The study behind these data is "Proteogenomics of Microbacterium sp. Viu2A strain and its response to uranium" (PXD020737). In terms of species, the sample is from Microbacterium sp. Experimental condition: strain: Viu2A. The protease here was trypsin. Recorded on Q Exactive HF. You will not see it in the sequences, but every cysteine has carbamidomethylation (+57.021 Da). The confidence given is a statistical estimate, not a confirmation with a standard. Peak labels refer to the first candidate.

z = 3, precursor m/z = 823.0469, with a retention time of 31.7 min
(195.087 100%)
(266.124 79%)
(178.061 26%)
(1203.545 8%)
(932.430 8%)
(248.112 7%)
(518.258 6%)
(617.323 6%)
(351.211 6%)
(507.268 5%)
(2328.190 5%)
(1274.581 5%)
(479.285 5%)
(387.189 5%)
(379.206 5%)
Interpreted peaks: b2 at 195.09 | b3 at 266.12 | y11 at 1203.55 | y8 at 932.43 | b3-H2O at 248.11 | y4 at 518.26 | y5 at 617.32 | a4 at 351.21 | b6 at 507.27 | y12 at 1274.58 | y3-NH3 at 387.19 | b4 at 379.21
Sequence: GHAIGAPGHEEHAAAEAEDVNQEK
How sure: good
Close rivals: n/a
Modified residues: none
Chemical formula: C102H155N33O39
Explained intensity: 87%
Protein: F0F1 ATP synthase subunit alpha (atpA, A0ACD4B1R8)
Observed mass: 2466.119 Da